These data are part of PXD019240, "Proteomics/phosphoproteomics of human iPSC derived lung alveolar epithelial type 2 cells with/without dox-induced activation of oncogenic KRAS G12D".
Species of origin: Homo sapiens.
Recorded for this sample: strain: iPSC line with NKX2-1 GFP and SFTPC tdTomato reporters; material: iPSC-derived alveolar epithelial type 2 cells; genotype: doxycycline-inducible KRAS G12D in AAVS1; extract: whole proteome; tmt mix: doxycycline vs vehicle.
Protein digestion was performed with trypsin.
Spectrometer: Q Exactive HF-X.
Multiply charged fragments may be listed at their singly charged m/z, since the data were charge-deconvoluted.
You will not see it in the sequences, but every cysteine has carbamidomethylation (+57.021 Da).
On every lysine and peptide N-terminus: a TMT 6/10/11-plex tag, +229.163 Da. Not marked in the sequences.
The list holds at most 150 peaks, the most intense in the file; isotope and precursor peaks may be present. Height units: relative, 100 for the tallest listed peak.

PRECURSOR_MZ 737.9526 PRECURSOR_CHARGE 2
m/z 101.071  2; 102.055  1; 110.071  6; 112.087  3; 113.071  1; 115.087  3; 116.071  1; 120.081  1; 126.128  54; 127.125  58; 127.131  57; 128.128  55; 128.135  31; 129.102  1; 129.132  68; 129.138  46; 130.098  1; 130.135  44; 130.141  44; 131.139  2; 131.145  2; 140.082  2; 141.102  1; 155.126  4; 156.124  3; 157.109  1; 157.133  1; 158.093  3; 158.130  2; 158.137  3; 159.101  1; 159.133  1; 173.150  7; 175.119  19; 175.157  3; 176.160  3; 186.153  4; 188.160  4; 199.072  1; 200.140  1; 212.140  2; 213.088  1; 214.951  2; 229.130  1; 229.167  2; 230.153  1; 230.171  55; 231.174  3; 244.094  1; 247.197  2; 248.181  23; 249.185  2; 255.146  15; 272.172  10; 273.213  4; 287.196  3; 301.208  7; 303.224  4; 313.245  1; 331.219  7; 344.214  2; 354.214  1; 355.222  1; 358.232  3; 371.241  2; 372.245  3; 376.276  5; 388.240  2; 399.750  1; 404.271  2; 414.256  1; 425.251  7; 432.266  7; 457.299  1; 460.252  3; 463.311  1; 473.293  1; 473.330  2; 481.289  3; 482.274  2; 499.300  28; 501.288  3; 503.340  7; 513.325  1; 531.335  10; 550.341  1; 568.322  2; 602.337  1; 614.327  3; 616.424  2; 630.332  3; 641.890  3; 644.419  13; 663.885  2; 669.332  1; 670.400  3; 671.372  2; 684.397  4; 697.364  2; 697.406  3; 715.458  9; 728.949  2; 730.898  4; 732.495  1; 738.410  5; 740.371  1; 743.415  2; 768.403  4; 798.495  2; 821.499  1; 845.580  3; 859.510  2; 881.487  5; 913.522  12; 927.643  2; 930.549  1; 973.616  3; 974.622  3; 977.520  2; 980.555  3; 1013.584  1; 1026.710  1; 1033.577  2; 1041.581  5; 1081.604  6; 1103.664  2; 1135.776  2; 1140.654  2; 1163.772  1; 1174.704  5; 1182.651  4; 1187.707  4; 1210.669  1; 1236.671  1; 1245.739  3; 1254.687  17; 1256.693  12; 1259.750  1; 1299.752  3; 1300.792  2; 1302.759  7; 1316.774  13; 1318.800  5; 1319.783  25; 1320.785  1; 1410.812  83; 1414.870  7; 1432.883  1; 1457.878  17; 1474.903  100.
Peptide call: AAEELSKLR
Assignment confidence: probable
Modifications: only the fixed ones | Monoisotopic mass: 1473.8921 Da | Precursor mass error: -1.0 ppm | Bond coverage: 7 of 8 | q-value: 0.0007 | Protein match: Programmed cell death 6-interacting protein (PDCD6IP, Q8WUM4) | Location: 42-50 | Species: Homo sapiens | Stretches of unproven order: S6-K7
Assignments: 102.055 -> Imm-E, 112.087 -> Imm-R-NH3, 126.128 -> tag reporter, 127.125 -> tag reporter, 127.131 -> tag reporter, 128.128 -> tag reporter, 128.135 -> tag reporter, 129.132 -> tag reporter, 129.138 -> tag reporter, 130.135 -> tag reporter, 130.141 -> tag reporter, 131.139 -> tag reporter, 131.145 -> tag reporter, 157.109 -> y1-H2O, 158.093 -> y1-NH3, 175.119 -> y1, 230.171 -> tag ion, 231.174 -> tag ion M+1, 273.213 -> a1, 301.208 -> b1, 372.245 -> b2, 473.293 -> a3, 501.288 -> b3, 602.337 -> a4, 630.332 -> b4, 641.890 -> b8-H2O++, 728.949 -> parent-H2O++, 732.495 -> y4, 743.415 -> b5, 845.580 -> y5, 974.622 -> y6, 1103.664 -> y7, 1174.704 -> y8, 1187.707 -> b7, 1300.792 -> b8, 1474.903 -> parent